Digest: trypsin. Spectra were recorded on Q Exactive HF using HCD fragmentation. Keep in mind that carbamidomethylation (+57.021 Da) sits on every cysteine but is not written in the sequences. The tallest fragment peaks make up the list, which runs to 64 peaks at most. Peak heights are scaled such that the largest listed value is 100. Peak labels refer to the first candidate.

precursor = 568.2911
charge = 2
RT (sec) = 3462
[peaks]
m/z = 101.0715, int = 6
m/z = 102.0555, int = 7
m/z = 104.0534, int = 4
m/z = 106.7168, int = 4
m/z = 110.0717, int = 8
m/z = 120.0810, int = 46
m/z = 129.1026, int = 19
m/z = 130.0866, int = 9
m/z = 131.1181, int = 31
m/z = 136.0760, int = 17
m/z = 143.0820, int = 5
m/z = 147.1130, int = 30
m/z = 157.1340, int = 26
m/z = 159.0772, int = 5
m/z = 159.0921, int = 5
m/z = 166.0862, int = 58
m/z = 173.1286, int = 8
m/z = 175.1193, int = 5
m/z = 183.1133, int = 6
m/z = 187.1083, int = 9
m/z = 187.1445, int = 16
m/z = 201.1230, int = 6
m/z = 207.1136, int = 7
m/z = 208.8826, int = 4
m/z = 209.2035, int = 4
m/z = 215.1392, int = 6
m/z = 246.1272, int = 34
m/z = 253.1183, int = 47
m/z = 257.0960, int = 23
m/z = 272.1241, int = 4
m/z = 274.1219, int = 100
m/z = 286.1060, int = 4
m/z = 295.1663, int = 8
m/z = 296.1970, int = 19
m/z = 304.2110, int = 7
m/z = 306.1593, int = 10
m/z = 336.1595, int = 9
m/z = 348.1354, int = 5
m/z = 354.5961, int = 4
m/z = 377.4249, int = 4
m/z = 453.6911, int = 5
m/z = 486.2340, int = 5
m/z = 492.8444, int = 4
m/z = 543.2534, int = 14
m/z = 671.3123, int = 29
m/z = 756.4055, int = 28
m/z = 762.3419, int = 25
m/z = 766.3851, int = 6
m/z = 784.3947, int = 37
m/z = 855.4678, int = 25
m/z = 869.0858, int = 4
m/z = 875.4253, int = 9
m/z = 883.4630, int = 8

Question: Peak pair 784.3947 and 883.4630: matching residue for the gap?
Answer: The gap is 99.0683, which matches valine (V), residue mass 99.0684.

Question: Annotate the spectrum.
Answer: y1+ at 166.0862; y2+ at 253.1183; b4+ at 543.2534; b5+ at 671.3123; b5++ at 336.1595; b6+ at 784.3947; b7+ at 883.4630; b6-H2O+ at 766.3851; a1+ at 101.0715; a7+ at 855.4678; imm. E at 102.0555; imm. F at 120.0810

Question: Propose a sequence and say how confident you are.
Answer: QREEQLVSF (very high)

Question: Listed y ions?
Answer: y1 and y2.

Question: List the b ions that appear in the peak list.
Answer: b4, b5, b6 and b7.